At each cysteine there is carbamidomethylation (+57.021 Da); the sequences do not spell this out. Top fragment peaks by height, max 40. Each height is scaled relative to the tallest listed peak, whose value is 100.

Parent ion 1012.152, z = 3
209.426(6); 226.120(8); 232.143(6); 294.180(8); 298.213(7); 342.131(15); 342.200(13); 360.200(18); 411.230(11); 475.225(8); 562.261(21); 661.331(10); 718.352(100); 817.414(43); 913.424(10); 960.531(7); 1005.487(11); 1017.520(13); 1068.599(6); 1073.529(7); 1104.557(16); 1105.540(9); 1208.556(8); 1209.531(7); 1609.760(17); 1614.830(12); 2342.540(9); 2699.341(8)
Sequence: DILSFFQGYQLNPEDYSSLVGVSDQGR
Estimated confidence: 90%
Modifications: none | Calculated monoisotopic mass: 3033.4356 Da | Bond coverage: 10 of 26 | Precursor neutral mass: 3033.434 Da | Order not shown by the fragments: D1-L3, S4-Y16, S18-L19, G26-R27
Assignments: 718.352 [y7+] | 817.414 [y8+] | 562.261 [y5+] | 360.200 [y3+] | 1104.557 [y11+] | 342.131 [int. PED] | 342.200 [b3+] | 1017.520 [y10+] | 411.230 [b4-H2O+] | 661.331 [y6+] | 475.225 [y4+] | 232.143 [y2+]

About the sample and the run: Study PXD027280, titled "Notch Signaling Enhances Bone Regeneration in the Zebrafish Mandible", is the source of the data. The sample is from Danio rerio. Experimental condition: material: regenerating mandible tissue. The digesting enzyme was trypsin. MS used: Q Exactive HF. These are deconvoluted peaks, so an ion of higher charge, the precursor included, can appear at its 1+ m/z.